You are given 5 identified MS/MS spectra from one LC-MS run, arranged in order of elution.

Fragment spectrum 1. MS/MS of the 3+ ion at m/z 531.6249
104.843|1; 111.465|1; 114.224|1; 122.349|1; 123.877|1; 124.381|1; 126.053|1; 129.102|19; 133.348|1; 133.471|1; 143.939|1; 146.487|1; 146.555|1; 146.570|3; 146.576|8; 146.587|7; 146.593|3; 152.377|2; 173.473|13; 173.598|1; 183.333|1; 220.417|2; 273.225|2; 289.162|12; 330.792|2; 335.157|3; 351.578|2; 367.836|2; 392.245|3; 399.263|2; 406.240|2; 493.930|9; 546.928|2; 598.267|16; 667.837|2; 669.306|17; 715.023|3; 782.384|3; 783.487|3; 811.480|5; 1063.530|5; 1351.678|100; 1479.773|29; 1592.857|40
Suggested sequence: LKADRAGVLAGHDNR
Match probability: 0.90
Other possibilities: none
Share of listed intensity explained: 71% | Source protein: Guanine nucleotide-binding protein G(I)/G(S)/G(T) subunit beta-1 (GNB1, P62873) | Location: 300-314 | Taxon: Homo sapiens | Precursor neutral mass: 1591.853 Da
Fragment ions: 289.162 -> y2, 335.157 -> y6^2+, 406.240 -> b8^2+, 493.930 -> y14^3+, 598.267 -> y5, 667.837 -> y13-NH3^2+, 669.306 -> y6, 782.384 -> y7, 811.480 -> b8, 1351.678 -> y13, 1479.773 -> y14, 1592.857 -> parent

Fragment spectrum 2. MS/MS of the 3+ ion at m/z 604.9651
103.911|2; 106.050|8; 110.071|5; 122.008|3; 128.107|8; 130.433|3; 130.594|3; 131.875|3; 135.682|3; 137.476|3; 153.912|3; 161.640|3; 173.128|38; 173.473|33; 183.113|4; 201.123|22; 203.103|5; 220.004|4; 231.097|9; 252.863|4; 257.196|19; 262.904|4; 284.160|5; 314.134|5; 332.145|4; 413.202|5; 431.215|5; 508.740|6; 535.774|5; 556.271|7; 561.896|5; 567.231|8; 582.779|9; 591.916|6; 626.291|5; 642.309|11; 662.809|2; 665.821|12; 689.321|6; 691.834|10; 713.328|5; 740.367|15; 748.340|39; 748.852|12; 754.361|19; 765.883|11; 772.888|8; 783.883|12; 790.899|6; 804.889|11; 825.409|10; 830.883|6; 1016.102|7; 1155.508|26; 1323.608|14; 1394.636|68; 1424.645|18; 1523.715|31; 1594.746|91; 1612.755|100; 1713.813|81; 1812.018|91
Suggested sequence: VTTEVKSVEM[+15.9949]HHEALS
Match probability: 0.99
Other possibilities: none
Share of listed intensity explained: 49% | Precursor neutral mass: 1811.873 Da
Fragment ions: 106.050 -> y1, 110.071 -> imm. H, 173.128 -> a2, 183.113 -> b2-H2O, 201.123 -> b2, 203.103 -> TT internal, 231.097 -> TE internal, 284.160 -> b3-H2O, 314.134 -> TTE-H2O internal, 332.145 -> TTE internal, 413.202 -> b4-H2O, 431.215 -> b4, 556.271 -> y5, 642.309 -> y11^2+, 689.321 -> b12-NH3^2+, 691.834 -> y12^2+, 1155.508 -> y10, 1523.715 -> b13, 1594.746 -> b14, 1612.755 -> y14, 1713.813 -> y15

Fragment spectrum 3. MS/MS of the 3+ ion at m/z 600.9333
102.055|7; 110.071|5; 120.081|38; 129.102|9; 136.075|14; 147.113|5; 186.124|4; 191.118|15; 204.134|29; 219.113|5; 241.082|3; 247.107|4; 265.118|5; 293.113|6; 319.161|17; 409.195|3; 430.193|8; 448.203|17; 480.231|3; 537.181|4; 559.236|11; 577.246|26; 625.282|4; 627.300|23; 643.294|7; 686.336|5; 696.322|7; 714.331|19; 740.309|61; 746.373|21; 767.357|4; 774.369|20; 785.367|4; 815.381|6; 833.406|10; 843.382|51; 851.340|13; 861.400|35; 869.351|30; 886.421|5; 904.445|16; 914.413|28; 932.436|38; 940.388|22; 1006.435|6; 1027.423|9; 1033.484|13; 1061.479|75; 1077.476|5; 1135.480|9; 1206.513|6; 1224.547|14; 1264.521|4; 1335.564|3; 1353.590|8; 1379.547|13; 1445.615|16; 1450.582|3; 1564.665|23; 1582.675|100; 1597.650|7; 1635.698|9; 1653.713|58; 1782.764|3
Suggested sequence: FAHRDFSAEYEEDGK
Match probability: 0.99
Other possibilities: none
Share of listed intensity explained: 86% | Source protein: Apolipoprotein B-100 (APOB, P04114) | Location: 3949-3963 | Taxon: Homo sapiens | Precursor neutral mass: 1799.778 Da
Fragment ions: 102.055 -> imm. E, 110.071 -> imm. H, 120.081 -> imm. F, 129.102 -> y1-H2O, 136.075 -> imm. Y, 147.113 -> y1, 186.124 -> y2-H2O, 191.118 -> a2, 204.134 -> y2, 219.113 -> b2, 265.118 -> EY-CO internal, 293.113 -> EY internal, 319.161 -> y3, 409.195 -> HRD internal, 430.193 -> y4-H2O, 448.203 -> y4, 480.231 -> AHRD internal, 537.181 -> YEED internal, 559.236 -> y5-H2O, 577.246 -> y5, 627.300 -> b5, 740.309 -> y6, 746.373 -> a6, 774.369 -> b6, 833.406 -> a7, 843.382 -> b7-H2O, 851.340 -> y7-H2O, 861.400 -> b7, 869.351 -> y7, 904.445 -> a8, 932.436 -> b8, 940.388 -> y8, 1027.423 -> y9, 1033.484 -> a9, 1061.479 -> b9, 1224.547 -> b10, 1335.564 -> b11-H2O, 1353.590 -> b11, 1445.615 -> y12, 1564.665 -> y13-H2O, 1582.675 -> y13, 1597.650 -> b13, 1635.698 -> y14-H2O, 1653.713 -> y14

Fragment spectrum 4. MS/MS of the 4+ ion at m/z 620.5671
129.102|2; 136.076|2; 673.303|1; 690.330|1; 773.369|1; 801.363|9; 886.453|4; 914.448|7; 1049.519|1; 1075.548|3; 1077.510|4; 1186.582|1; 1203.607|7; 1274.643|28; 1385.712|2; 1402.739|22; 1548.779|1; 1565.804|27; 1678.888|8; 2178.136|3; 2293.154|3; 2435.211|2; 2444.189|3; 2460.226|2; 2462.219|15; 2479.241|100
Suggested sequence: WDRNTQIYKAQAQTDRESLR
Match probability: 0.90
Other possibilities: none
Share of listed intensity explained: 90% | Source protein: HLA class I histocompatibility antigen, B alpha chain (HLA-B, P01889) | Location: 84-103 | Taxon: Homo sapiens | Precursor neutral mass: 2478.239 Da
Fragment ions: 136.076 -> imm. Y, 673.303 -> b5, 773.369 -> a6, 801.363 -> b6, 886.453 -> a7, 914.448 -> b7, 1049.519 -> a8, 1075.548 -> y9, 1077.510 -> b8, 1186.582 -> y10-NH3, 1203.607 -> y10, 1274.643 -> y11, 1385.712 -> y12-NH3, 1402.739 -> y12, 1548.779 -> y13-NH3, 1565.804 -> y13, 1678.888 -> y14, 2178.136 -> y18, 2293.154 -> y19, 2479.241 -> parent

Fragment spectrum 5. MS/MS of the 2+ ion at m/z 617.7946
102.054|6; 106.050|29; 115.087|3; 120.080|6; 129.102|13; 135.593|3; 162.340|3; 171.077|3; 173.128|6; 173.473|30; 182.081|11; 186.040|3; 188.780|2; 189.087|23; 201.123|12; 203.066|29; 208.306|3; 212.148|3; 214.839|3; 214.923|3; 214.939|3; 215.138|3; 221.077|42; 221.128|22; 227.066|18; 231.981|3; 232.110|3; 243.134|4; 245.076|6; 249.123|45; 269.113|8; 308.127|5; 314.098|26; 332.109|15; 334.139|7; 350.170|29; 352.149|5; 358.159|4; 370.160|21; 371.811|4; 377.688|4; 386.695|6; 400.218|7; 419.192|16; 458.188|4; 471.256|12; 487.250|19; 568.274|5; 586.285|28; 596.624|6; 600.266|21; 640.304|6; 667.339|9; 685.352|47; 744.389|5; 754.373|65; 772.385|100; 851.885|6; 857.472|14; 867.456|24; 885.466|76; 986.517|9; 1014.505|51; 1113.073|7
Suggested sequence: KDGVADVSIEDS
Match probability: 0.99
Other possibilities: none
Share of listed intensity explained: 63% | Source protein: Superoxide dismutase [Cu-Zn] (SOD1, P00441) | Location: 92-103 | Taxon: Homo sapiens | Precursor neutral mass: 1233.575 Da
Fragment ions: 102.054 -> imm. E, 106.050 -> y1, 173.128 -> SI-CO internal, 201.123 -> SI internal, 203.066 -> y2-H2O, 215.138 -> IE-CO internal, 221.077 -> y2, 227.066 -> ED-H2O internal, 243.134 -> IE internal, 245.076 -> ED internal, 332.109 -> y3-H2O, 358.159 -> IED internal, 377.688 -> b8-H2O^2+, 386.695 -> b8^2+, 400.218 -> b4, 471.256 -> b5, 568.274 -> b6-H2O, 586.285 -> b6, 667.339 -> b7-H2O, 685.352 -> b7, 744.389 -> a8, 754.373 -> b8-H2O, 772.385 -> b8, 857.472 -> a9, 867.456 -> b9-H2O, 885.466 -> b9, 986.517 -> a10, 1014.505 -> b10

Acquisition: Sample source (organism): Homo sapiens. Peptides presented by HLA-DQ8 were immunopurified from one EBV-transformed B lymphoblastoid cell line to identify linear, spliced and modified peptides. The design is a single sample split into HPLC fractions, with no comparison between conditions. Conditions of this sample: material: B lymphoblastoid cells (EBV-transformed), HLA-DQ8 immunopurified peptides; extract: anti-HLA-DQ immunoaffinity, acid elution. Peptides analyzed as is, no protease digest. Mass spectrometer used: Orbitrap Fusion.